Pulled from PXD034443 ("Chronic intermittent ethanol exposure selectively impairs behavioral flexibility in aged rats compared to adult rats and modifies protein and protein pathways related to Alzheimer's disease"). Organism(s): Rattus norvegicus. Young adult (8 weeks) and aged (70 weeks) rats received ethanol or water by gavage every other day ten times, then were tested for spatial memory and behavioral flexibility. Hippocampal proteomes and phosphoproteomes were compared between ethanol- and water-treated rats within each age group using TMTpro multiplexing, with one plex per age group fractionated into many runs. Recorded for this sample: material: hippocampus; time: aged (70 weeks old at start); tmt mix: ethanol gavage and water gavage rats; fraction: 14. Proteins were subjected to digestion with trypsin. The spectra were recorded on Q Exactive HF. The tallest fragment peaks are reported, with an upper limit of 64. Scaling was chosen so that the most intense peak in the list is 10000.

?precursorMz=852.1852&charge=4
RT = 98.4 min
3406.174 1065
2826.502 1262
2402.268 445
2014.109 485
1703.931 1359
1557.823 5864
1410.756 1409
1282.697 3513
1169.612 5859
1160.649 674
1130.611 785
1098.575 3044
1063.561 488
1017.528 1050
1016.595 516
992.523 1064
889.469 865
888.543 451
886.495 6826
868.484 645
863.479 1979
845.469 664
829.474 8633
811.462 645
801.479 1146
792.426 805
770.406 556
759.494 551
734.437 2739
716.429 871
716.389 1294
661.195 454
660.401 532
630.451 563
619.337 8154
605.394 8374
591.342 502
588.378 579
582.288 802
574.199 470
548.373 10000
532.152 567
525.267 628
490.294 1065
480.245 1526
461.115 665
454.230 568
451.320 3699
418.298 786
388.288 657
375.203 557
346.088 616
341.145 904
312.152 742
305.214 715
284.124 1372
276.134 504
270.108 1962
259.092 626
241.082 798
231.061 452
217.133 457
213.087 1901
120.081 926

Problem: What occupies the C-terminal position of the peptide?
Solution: K, that is, lysine.

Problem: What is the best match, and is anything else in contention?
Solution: (+304.21)-GQEPLGPDALQFVLLDDDDAEEEGPK(+304.21) [secure, 99%]

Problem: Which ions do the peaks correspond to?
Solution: 120.081 is imm(F), 213.087 is PD internal, 231.061 is DD internal, 241.082 is EE-H2O internal, 259.092 is EE internal, 270.108 is GPD internal, 276.134 is QF internal, 284.124 is PDA internal, 305.214 is intact tag, 341.145 is GPDA internal, 346.088 is DDD internal, 375.203 is QFV internal, 451.320 is y1+, 461.115 is DDDD internal, 480.245 is PLGPD internal, 490.294 is b2+, 525.267 is PDALQ internal, 548.373 is y2+, 591.342 is a3+, 605.394 is y3+, 619.337 is b3+, 716.389 is b4+, 716.429 is y4-H2O+, 734.437 is y4+, 801.479 is a5+, 811.462 is b5-H2O+, 829.474 is b5+, 845.469 is y5-H2O+, 863.479 is y5+, 868.484 is b6-H2O+, 886.495 is b6+, 992.523 is y6+, 1063.561 is y7+, 1098.575 is b8+, 1169.612 is b9+, 1282.697 is b10+, 1410.756 is b11+, 1557.823 is b12+

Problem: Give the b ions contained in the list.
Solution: b2, b3, b4, b5, b6, b8, b9, b10, b11 and b12.

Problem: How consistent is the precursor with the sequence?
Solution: theoretical_mz=852.1853; error=-0.1 ppm.